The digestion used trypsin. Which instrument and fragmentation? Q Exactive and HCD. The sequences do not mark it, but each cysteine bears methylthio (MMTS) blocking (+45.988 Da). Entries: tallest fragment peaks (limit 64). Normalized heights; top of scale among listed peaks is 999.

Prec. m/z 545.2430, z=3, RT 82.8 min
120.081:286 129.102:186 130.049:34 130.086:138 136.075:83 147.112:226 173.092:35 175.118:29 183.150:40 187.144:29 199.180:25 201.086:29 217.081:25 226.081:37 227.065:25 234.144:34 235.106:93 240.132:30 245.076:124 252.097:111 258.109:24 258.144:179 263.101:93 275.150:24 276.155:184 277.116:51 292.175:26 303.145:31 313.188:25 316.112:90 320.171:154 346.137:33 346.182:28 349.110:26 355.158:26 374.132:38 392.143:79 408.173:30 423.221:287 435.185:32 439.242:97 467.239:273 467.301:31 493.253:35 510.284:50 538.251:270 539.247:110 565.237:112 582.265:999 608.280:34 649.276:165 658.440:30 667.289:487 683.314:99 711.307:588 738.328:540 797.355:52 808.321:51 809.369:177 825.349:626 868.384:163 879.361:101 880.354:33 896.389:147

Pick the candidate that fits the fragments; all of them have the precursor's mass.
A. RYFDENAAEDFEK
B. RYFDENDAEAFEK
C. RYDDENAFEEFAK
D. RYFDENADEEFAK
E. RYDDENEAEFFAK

A
A count of matched b and y ions gives 13 for A, 9 for B, 2 for C, 9 for D and 2 for E.

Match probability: 0.99
Matched peaks: 120.081 = Imm-F | 129.102 = y1-H2O | 130.086 = y1-NH3 | 136.075 = Imm-Y | 147.112 = y1 | 173.092 = internal AE-CO | 201.086 = internal AE | 217.081 = internal DE-CO | 227.065 = internal DE-H2O | 235.106 = internal FD-CO | 245.076 = internal DE | 258.144 = y2-H2O | 263.101 = internal FD | 276.155 = y2 | 277.116 = internal FE | 292.175 = a2 | 303.145 = b2-NH3 | 316.112 = internal AED | 320.171 = b2 | 374.132 = internal FDE-H2O | 392.143 = internal FDE | 423.221 = y3 | 439.242 = a3 | 467.239 = b3 | 538.251 = y4 | 565.237 = b4-NH3 | 582.265 = b4 | 649.276 = y5-H2O | 667.289 = y5 | 683.314 = a5 | 711.307 = b5 | 738.328 = y6 | 797.355 = a6 | 808.321 = b6-NH3 | 809.369 = y7 | 825.349 = b6 | 879.361 = b7-NH3 | 896.389 = b7